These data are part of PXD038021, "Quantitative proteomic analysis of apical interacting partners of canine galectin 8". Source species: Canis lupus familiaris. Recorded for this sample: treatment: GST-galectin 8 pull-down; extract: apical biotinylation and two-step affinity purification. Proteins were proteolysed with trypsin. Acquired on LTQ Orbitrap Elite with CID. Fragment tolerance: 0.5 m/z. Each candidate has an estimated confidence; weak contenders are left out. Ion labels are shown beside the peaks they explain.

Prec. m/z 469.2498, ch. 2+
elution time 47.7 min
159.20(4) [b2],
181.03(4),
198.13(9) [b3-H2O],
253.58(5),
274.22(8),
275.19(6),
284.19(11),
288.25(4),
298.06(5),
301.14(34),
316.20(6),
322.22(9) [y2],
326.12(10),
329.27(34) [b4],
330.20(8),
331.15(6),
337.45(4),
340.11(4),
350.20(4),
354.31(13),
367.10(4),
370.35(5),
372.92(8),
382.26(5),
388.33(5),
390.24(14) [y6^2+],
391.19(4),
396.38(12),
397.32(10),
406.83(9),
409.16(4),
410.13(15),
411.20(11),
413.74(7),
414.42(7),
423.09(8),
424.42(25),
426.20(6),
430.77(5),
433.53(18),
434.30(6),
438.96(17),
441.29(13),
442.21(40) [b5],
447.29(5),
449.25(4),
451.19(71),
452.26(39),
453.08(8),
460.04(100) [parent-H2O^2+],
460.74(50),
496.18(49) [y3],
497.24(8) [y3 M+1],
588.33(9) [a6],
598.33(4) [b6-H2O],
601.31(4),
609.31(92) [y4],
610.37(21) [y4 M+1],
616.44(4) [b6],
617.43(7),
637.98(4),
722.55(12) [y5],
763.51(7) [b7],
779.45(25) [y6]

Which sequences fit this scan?
ASGLLC[Propionamide]FR (very likely)

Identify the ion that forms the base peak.
The ion parent-H2O^2+ accounts for m/z 460.04: the whole peptide after loss of water.

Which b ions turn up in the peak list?
b2, b4, b5, b6 and b7.

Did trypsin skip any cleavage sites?
No, none.

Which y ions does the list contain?
y2, y3, y4, y5 and y6.